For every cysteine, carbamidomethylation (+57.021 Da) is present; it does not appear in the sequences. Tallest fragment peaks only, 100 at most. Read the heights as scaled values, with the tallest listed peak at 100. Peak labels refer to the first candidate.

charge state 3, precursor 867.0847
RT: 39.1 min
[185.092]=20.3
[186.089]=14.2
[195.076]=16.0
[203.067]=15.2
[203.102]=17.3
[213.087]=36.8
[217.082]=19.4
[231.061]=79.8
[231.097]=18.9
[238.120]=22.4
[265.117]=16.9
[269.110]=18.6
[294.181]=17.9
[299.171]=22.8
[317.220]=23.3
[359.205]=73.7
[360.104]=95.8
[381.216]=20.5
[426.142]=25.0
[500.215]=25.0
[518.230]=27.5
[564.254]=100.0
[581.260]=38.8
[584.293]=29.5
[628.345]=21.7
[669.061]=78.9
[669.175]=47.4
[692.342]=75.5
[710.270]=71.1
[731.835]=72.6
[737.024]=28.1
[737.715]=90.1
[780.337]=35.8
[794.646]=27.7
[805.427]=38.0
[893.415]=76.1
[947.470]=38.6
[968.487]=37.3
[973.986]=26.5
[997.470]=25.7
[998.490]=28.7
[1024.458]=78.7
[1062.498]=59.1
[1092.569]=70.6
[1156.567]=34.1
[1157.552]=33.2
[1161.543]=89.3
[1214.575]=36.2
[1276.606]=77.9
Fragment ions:
  359.205 y3+ +PSR
  692.342 y6+ +SM(ox)V
  805.427 y7+ +L
  968.487 y8+ +Y
  1156.567 y10+ +TS
  518.230 b4+
  628.345 y6-CH4SO+
  1092.569 y10-CH4SO+
  500.215 b4-H2O+
  1062.498 b20-H2O++
Sequence: EMKEPGSQPGTTTVTSYLSM(ox)VPSR (confidence 90%)
Intensity explained: 22%; Cleavages seen: 6 of 23; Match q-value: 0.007; Source protein: Cd155 (Pvr, Q91WP1); Species: Mus musculus; Neutral mass: 2598.232 Da

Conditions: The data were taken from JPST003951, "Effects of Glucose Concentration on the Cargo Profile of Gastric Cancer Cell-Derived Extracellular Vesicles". Organism: Mus musculus. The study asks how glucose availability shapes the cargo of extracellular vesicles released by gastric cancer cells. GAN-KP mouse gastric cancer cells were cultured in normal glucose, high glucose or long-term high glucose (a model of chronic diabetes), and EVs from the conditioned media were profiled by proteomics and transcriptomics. The sample: strain: GAN-KP gastric cancer cells; material: extracellular vesicles from conditioned medium. The peptides come from proteins digested with trypsin. Acquisition was done on Q Exactive.